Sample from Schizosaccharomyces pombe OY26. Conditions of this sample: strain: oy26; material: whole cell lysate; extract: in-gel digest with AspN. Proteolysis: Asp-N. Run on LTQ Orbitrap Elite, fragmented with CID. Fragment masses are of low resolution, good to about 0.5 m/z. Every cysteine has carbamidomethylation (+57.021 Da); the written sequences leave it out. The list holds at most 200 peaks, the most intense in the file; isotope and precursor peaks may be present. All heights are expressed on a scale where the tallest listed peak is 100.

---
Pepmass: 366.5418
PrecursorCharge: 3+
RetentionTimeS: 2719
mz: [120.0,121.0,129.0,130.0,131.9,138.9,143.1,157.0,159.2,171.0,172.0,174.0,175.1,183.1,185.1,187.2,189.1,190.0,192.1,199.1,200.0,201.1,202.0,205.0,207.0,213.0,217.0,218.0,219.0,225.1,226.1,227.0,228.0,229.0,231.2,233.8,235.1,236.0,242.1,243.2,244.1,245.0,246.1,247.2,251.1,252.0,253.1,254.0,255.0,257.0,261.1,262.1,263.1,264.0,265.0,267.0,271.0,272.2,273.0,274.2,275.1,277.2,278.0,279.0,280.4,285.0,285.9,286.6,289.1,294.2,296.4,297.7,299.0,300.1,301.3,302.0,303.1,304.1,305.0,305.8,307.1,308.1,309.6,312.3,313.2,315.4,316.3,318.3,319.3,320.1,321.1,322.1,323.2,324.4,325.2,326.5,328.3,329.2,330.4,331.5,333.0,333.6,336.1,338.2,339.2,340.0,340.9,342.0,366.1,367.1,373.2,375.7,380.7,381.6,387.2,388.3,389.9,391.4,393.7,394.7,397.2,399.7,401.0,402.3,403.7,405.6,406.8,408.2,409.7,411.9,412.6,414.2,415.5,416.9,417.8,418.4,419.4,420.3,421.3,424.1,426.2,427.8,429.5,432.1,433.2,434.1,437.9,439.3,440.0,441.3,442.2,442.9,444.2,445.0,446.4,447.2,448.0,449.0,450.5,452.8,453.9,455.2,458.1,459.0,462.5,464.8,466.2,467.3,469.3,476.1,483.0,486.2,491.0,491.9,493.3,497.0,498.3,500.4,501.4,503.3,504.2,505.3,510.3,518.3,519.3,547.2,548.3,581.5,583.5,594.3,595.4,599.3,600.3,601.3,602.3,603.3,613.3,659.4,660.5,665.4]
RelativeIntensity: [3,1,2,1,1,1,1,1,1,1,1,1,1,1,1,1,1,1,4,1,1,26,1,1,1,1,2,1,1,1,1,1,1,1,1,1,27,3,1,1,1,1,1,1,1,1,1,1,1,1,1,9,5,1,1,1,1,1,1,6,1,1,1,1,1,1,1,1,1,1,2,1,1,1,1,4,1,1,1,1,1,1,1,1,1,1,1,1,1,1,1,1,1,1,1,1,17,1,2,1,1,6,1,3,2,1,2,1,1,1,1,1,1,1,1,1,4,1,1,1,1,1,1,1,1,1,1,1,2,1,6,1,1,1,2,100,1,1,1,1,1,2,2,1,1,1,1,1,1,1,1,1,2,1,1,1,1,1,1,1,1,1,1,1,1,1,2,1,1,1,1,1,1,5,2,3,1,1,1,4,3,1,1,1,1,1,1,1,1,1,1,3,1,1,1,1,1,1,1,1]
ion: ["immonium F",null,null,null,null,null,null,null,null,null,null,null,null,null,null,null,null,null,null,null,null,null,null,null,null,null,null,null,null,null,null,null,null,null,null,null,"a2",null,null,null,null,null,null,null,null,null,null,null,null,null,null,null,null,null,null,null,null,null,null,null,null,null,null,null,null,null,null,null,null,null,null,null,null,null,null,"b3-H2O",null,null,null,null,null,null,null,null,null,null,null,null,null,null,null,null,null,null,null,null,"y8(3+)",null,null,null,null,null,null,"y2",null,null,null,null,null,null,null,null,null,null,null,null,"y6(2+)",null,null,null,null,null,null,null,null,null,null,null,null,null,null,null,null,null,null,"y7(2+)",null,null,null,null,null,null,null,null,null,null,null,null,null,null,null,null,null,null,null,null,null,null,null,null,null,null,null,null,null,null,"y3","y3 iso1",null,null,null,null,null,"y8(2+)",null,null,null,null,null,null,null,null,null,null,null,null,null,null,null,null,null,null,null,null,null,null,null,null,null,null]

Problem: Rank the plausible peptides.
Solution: DFGLAKKYR [99%]